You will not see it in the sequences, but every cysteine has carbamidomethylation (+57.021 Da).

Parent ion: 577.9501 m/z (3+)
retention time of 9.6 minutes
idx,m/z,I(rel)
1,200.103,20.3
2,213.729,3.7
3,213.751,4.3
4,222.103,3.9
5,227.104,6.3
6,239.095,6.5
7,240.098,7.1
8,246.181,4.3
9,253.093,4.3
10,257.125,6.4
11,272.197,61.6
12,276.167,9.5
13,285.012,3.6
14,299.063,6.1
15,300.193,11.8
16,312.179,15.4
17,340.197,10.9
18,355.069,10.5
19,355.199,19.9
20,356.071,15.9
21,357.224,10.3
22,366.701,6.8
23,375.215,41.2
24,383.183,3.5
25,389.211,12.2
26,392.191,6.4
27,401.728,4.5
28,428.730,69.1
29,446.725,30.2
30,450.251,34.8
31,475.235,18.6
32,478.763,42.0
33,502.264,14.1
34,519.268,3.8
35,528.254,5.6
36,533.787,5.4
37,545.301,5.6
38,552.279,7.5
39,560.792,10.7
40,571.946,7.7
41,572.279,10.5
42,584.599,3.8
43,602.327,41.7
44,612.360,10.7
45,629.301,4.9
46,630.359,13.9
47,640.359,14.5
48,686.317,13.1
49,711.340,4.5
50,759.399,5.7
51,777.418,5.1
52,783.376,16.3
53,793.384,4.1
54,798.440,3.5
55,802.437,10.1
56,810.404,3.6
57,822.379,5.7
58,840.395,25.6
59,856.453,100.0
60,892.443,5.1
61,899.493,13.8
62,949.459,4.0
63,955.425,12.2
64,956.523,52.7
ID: K(+72.02)RPWHDGPGTSEHR (highly likely, 90%)
Mods: lactylation on K1
Intensity explained: 27%
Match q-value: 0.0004
From protein: pre-mRNA 3' end processing protein WDR33 (WDR33, Q9C0J8)
Measured neutral mass: 1730.828 Da
Matched peaks: y2 = 312.179, b2-NH3 = 340.197, b2 = 357.224, y7-H2O^2 = 383.183, b5^2 = 389.211, y7^2 = 392.191, b6^2 = 446.725, b7^2 = 475.235, y4 = 528.254, b9^2 = 552.279, prec-H2O^3 = 571.946, prec-NH3^3 = 572.279, a4 = 612.360, y5 = 629.301, b4 = 640.359, y6 = 686.317, b5-H2O = 759.399, b5 = 777.418, y7 = 783.376, y8-H2O = 822.379, y8 = 840.395, b6 = 892.443, b7 = 949.459, y9 = 955.425

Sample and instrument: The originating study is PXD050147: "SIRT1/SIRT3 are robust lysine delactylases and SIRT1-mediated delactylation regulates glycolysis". Sample species: Homo sapiens. Proteolysis was carried out with trypsin. Spectra were acquired by HCD fragmentation; the instrument was Q Exactive HF.